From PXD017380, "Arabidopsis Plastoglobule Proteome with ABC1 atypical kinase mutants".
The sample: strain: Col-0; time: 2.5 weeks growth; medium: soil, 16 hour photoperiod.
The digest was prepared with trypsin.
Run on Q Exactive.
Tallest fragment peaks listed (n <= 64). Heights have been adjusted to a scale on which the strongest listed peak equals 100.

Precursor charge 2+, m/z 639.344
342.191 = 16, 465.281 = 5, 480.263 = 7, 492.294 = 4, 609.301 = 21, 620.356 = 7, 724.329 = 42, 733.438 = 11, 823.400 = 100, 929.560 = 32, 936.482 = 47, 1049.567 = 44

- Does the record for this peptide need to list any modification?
  No, none.

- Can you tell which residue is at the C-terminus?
  Residue: arginine (R).

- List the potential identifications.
  EVLIVDEFTGR (99%)

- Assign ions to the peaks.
  * 823.40 = y7+
* 936.48 = y8+
* 1049.57 = y9+
* 724.33 = y6+
* 609.30 = y5+
* 480.26 = y4+

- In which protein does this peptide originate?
  Protein translocase subunit SECA1, chloroplastic (SECA1, Q9SYI0), residues 387 to 397; number of other genes with the same peptide: 4.

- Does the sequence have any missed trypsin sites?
  No missed cleavages.

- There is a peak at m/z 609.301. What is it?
  Identity of m/z 609.301: y5+ - the last 5 residues (EFTGR), charge 1+.